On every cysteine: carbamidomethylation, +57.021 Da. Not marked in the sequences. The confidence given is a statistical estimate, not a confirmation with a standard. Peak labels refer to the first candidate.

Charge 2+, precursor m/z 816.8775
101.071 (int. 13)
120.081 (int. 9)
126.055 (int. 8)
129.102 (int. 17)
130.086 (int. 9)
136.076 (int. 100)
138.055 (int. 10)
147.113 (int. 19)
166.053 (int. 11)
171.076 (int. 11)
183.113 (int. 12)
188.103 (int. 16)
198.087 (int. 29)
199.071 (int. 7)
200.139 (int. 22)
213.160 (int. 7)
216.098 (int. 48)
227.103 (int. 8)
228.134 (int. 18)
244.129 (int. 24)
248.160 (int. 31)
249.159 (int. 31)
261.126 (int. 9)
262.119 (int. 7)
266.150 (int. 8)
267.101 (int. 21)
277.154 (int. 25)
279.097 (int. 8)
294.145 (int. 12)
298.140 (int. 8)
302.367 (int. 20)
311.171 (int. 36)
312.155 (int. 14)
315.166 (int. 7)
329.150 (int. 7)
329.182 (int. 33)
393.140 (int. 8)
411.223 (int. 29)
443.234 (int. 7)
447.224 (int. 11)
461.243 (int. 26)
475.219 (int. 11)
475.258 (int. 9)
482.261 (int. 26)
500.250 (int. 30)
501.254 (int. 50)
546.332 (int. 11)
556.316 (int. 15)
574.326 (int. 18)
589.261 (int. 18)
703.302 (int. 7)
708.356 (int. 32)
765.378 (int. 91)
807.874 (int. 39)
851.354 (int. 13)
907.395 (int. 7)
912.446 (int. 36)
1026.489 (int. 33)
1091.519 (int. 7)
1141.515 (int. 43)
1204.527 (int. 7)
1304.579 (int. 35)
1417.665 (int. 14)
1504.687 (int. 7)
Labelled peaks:
mz,ion
147.113,y1 +K
248.160,y2 +T
411.223,y3 +Y
482.261,y4 +A
708.356,y6 +PE
765.378,y7 +G
912.446,y8 +F
1026.489,y9 +N
1141.515,y10 +D
1304.579,y11 +Y
1417.665,y12 +L
1504.687,y13 +S
216.098,b2 +QS
329.182,b3 +L
129.102,y1-18
130.086,y1-17
198.087,b2-18
199.071,b2-17
311.171,b3-18
312.155,b3-17
475.219,b4-17
589.261,b5-18
703.302,b6-18
851.354,b7-17
907.395,b8-18
1204.527,b11-18
101.071,a1
188.103,a2
807.874,prec-18(2+)
227.103,int PE
249.159,int LY-28
262.119,int NF
277.154,int LY
279.097,int YD
298.140,int PEA
393.140,int YDN
120.081,F immonium
136.076,Y immonium
Peptide matches:
1. QSLYDNFGPEAYTK (confident)
Mods: none
Precursor error: -3.9 ppm
Explained intensity: 70%
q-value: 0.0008
Residues the ladder does not order: P9-E10

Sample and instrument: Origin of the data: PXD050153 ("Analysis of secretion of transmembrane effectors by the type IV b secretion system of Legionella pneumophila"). Derived from Legionella pneumophila. The protein sample was treated with trypsin for digestion. Mass spectrometer: Q Exactive. Fragmentation method: HCD.